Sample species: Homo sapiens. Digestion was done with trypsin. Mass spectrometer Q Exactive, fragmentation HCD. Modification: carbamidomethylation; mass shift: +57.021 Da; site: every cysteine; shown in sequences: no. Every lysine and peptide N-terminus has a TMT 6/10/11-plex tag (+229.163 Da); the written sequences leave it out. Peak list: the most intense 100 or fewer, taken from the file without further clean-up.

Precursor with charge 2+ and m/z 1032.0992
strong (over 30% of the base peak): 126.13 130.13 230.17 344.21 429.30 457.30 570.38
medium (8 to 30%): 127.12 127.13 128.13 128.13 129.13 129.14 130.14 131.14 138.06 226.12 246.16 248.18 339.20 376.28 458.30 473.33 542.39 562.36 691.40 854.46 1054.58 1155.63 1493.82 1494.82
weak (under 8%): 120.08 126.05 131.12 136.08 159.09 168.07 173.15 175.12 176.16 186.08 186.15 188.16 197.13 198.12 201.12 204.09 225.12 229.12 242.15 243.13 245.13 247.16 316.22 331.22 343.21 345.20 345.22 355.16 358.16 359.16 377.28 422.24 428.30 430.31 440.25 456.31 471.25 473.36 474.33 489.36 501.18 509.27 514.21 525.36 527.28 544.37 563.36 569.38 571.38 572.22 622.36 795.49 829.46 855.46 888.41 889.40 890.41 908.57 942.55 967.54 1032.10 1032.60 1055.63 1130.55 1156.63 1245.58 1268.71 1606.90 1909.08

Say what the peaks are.
457.30	b2
344.21	b1
570.38	b3
230.17	cleaved tag
126.13	reporter
429.30	a2
130.13	reporter
376.28	y1
1493.82	y10
562.36	y2
131.14	reporter
854.46	y4
127.13	reporter
542.39	a3
1494.82	y10+i
130.14	reporter
226.12	PQ internal
129.13	reporter
129.14	reporter
458.30	b2+i
691.40	y3
128.13	reporter
1155.63	y7
127.12	reporter
128.13	reporter
339.20	IPQ internal
1054.58	y6
316.22	a1
571.38	b3+i
795.49	b5
242.15	QI internal
855.46	y4+i
1156.63	y7+i
1268.71	y8
967.54	y5
201.12	SI internal
1032.10	precursor²⁺
136.08	Imm-Y
440.25	PQIT internal
1606.90	y11
345.22	b1+i
563.36	y2+i
1032.60	precursor²⁺+i
159.09	Imm-W
377.28	y1+i
527.28	PQITS internal
908.57	b6
430.31	a2+i
198.12	PQ-CO internal

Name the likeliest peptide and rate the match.
  NLIPQITSIYEWK, firm